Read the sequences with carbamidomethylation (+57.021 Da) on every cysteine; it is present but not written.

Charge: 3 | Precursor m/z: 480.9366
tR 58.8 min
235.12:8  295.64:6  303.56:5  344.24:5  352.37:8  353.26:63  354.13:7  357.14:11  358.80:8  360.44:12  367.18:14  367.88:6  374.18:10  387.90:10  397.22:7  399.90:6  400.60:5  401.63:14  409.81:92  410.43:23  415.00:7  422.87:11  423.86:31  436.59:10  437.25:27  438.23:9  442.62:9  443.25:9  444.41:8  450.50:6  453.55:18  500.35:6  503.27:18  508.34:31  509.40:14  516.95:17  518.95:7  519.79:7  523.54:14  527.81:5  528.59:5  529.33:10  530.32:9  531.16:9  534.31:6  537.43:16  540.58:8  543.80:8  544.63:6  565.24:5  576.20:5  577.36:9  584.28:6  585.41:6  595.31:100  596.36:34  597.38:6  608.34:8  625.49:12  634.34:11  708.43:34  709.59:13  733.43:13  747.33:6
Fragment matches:
ion	m/z
y5	595.31
y5 iso1	596.36
y6	708.43
y4	508.34
b7++	423.86
y3	437.25
b9++	503.27
y4 iso1	509.40
b6++	367.18
y6 iso1	709.59
b6	733.43
b5	634.34
y3 iso1	438.23
y5-H2O	577.36
b10++	584.28
Plausible peptides:
1. DRKAYVLSAYVR | confident, 99%
Share of listed intensity explained: 39% | Bond coverage: 6 of 11 | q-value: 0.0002 | Source protein: Actin-related protein 2/3 complex subunit 1 (arc1, P78774) | Residues: 167-178 | Order not fixed by the main ion series: D1-Y5, V11-R12

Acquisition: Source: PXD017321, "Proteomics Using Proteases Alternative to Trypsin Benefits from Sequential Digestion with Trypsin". Derived from Schizosaccharomyces pombe OY26. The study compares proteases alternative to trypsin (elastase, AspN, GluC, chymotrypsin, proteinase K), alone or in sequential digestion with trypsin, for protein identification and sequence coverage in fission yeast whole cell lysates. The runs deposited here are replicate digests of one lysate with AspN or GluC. Sample conditions: strain: oy26; material: whole cell lysate; extract: in-gel digest with AspN. Protein digestion was performed with Asp-N. The measurements used LTQ Orbitrap Elite as the mass spectrometer and CID for fragmentation. MS2 resolution: low (0.5 m/z tolerance).